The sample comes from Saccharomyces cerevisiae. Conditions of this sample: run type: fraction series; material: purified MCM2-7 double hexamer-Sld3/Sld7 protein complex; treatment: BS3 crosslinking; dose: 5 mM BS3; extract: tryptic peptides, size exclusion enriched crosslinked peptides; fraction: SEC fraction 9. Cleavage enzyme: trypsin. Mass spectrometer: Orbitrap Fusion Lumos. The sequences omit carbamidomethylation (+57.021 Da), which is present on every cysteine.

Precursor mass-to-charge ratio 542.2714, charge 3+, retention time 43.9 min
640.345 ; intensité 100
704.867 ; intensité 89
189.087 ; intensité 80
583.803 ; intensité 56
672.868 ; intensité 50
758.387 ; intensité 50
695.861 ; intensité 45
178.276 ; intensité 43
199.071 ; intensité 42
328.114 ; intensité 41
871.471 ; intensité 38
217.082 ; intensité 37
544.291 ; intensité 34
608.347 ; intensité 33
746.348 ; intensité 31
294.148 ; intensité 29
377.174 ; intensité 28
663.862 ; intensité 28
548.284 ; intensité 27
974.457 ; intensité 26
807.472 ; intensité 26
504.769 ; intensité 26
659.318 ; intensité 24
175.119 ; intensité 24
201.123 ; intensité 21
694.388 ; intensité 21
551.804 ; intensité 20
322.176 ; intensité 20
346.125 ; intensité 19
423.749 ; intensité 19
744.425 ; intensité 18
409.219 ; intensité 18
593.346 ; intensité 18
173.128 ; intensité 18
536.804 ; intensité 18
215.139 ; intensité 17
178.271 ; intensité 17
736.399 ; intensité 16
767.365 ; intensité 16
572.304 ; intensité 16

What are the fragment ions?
[(294.148, "y2 +M[Oxidation]K"), (544.291, "y4 +LH"), (659.318, "y5 +D"), (758.387, "y6 +V"), (871.471, "y7 +I"), (504.769, "y8^2+ +H"), (548.284, "y9^2+ +S"), (583.803, "y10^2+ +A"), (640.345, "y11^2+ +L"), (704.867, "y12^2+ +E"), (217.082, "b2 +DT"), (346.125, "b3 +E"), (694.388, "y6-CH4SO"), (807.472, "y7-CH4SO"), (551.804, "y10-CH4SO^2+"), (608.347, "y11-CH4SO^2+"), (672.868, "y12-CH4SO^2+"), (695.861, "y12-H2O^2+"), (199.071, "b2-H2O"), (328.114, "b3-H2O"), (189.087, "a2"), (409.219, "internal LASH")]

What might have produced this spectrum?
DTELASHIVDLHM[Oxidation]K
Assignment confidence: 0.98

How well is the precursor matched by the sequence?
Referenced to the computed m/z of 542.2715, the error is -0.2 ppm.

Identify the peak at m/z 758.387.
For m/z 758.387, the assignment is y6: the last 6 residues (VDLHMK), charge 1+.